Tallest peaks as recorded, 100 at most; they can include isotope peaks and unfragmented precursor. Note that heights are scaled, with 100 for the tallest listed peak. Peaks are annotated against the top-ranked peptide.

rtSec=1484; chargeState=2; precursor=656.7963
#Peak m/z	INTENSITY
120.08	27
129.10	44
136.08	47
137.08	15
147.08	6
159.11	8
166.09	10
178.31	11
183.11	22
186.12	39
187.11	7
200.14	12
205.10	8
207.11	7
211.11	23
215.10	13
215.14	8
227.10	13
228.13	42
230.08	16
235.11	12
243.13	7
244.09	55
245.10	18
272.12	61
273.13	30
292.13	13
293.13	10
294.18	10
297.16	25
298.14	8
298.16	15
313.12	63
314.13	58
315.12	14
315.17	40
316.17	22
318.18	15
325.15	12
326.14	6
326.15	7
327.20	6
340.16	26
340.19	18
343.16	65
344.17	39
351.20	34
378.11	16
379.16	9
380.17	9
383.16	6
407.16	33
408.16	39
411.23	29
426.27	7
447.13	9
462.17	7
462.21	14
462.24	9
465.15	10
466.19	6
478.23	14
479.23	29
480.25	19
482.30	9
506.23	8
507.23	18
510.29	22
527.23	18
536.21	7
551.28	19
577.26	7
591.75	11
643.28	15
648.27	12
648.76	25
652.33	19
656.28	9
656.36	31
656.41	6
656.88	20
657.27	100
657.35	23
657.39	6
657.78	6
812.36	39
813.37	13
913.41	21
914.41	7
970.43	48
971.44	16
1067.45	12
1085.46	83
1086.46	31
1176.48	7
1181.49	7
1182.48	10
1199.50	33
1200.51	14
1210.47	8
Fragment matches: y1 166.09, y2 294.18, y3 351.20, y4 480.25, y5 551.28, y6 652.33, y7 812.36, y8 913.41, y9 970.43, y10 1085.46, y11 1199.50, b2 228.13, b3 343.16, y4-H2O 462.24, y10-H2O 1067.45, y11-H2O 1181.49, y11-NH3 1182.48, b2-NH3 211.11, b3-H2O 325.15, b3-NH3 326.14, b4-NH3 383.16, a2 200.14, a3 315.17, internal C(cam)TAE 462.17, immonium F 120.08, y7 iso1 813.37, y8 iso1 914.41, y9 iso1 971.44, y10 iso1 1086.46, y11 iso1 1200.51
Sequences that fit:
#1 LNN(deam)GTC(cam)TAEGKF - high
Modifications: deamidation on N3 and carbamidomethylation on C6
Precursor mass error: +1.2 ppm
Intensity explained: 34%
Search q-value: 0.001
From protein: Complement factor I (CFI, P05156)
Order not fixed by the main ion series: none

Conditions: The sample was obtained from Homo sapiens. Experimental condition: method: Orbitrap Fusion Lumos, chymotrypsin digest, EThcD. The digestion used chymotrypsin. Precursor fragmentation: HCD.